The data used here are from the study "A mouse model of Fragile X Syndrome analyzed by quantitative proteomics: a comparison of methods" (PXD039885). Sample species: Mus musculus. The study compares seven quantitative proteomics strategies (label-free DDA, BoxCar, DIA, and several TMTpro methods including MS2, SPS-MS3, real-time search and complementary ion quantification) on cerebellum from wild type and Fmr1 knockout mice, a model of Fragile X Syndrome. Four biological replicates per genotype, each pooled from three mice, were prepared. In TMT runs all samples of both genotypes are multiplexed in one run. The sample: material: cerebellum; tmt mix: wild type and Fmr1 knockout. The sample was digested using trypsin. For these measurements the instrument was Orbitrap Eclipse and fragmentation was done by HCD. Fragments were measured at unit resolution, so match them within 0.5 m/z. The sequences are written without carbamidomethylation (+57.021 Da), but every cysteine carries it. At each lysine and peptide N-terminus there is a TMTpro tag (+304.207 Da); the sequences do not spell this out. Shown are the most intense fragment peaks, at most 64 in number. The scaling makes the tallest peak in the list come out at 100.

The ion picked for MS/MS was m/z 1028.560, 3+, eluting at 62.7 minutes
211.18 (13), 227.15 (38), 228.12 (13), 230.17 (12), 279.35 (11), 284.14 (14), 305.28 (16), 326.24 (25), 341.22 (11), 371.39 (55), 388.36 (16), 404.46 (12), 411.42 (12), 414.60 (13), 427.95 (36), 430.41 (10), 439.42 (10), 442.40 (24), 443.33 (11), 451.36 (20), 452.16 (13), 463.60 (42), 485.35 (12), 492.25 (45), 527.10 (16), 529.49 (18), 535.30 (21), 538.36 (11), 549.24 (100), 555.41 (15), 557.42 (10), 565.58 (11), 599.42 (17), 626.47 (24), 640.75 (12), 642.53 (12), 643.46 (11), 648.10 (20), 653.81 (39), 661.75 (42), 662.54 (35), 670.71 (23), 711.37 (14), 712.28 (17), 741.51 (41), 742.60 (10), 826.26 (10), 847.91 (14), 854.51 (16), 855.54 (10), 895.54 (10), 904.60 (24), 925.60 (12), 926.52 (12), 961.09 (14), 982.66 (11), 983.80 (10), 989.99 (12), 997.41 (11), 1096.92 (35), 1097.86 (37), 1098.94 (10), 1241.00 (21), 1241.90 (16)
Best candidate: HIADLAGNPEVILPVPAFNVINGGSHAG
Match probability: 99%
Chemical formula: C133[13C]7H220N36[15N]2O40 | Calculated mass: 3082.6525 Da | Explained intensity: 43% | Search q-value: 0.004 | Measured neutral mass: 3082.658 Da | Termini: one end was not made by the enzyme | Stretches of unproven order: A6-G7, P9-P14, V15-V20, H26-G28
Interpreted peaks: b8 2+ = 549.24; y4 = 371.39; b7 2+ = 492.25; b6 2+ or y10 2+ = 463.60; b4 = 741.51; b5 2+ = 427.95; b8 = 1096.92; b3 = 626.47; b1 = 442.40; y14 2+ = 670.71; y8 = 712.28; y7 = 599.42; b5 = 854.51; b2 = 555.41; y3 = 284.14; y10 or b6 = 925.60; y6 = 485.35; b7 = 982.66; b4 isotope = 742.60; b5 isotope = 855.54